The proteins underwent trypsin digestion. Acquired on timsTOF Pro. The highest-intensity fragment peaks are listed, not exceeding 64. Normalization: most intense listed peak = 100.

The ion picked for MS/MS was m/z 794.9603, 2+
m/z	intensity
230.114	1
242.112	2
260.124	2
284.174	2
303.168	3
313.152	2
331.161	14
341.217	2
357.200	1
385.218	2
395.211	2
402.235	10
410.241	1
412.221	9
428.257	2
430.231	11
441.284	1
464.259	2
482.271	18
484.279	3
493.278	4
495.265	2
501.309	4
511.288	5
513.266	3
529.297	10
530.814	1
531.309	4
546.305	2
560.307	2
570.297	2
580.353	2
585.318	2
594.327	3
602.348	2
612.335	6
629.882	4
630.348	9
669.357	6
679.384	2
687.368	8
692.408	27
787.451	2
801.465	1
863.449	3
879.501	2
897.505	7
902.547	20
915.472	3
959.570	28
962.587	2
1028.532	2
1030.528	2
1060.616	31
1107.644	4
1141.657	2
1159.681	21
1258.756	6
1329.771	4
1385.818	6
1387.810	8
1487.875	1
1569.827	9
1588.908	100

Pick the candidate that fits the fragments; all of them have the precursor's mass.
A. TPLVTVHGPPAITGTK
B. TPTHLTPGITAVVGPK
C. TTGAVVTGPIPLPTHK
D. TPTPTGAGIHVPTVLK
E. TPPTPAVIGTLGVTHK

The peptide is TTGAVVTGPIPLPTHK (C).

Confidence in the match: 99%
Peak assignments:
  230.11 TGA internal
  242.11 b3-H2O
  260.12 b3
  284.17 y2
  303.17 a4
  313.15 b4-H2O
  331.16 b4
  385.22 y3
  402.24 a5
  412.22 b5-H2O
  430.23 b5
  464.26 y4-H2O
  482.27 y4
  511.29 b6-H2O
  529.30 b6
  530.81 y10^2
  546.31 PLPTH internal
  580.35 y11^2
  602.35 a7
  612.34 b7-H2O
  629.88 y12^2
  630.35 b7
  669.36 b8-H2O
  687.37 b8
  692.41 y6
  879.50 b10-H2O
  897.51 b10
  902.55 y8
  959.57 y9
  1060.62 y10
  1107.64 b12
  1141.66 y11-H2O
  1159.68 y11
  1258.76 y12
  1329.77 y13
  1487.88 y15
  1588.91 p